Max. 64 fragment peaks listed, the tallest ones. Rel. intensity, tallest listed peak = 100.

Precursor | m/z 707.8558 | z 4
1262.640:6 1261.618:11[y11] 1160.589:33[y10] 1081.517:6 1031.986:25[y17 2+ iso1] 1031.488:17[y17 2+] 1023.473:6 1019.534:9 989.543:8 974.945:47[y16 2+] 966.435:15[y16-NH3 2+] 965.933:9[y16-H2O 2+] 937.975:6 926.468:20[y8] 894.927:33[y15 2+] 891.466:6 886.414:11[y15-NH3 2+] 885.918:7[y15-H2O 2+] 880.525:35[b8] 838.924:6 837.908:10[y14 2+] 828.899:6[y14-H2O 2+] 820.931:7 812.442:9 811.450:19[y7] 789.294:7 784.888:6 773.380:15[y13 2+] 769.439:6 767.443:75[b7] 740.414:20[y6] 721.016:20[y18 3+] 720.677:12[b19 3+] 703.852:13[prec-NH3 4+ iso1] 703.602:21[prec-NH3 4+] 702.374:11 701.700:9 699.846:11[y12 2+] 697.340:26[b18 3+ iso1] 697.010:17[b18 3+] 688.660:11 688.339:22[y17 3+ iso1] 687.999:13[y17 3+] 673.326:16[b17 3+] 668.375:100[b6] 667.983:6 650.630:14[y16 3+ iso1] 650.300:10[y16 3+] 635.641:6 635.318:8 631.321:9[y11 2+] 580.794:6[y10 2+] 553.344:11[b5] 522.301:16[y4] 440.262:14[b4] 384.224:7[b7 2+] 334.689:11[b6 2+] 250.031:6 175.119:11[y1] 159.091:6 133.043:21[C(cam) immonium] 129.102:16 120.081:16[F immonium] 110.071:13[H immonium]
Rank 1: RVPSIDVLC(cam)NEFHTPHDAAFFLSR
Estimated confidence: 0.99
Chemical formula: C127H190N36O36S
Precursor mass error: +2.7 ppm
Explained intensity: 83%
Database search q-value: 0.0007

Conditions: The sample was prepared from Mus musculus. Sample conditions: material: primary myoblasts; genotype: floxed control (Tnf flox); time: 2 days differentiation; extract: nuclear protein fraction. The digesting enzyme was trypsin. Mass spectrometer Orbitrap Exploris 480, fragmentation HCD.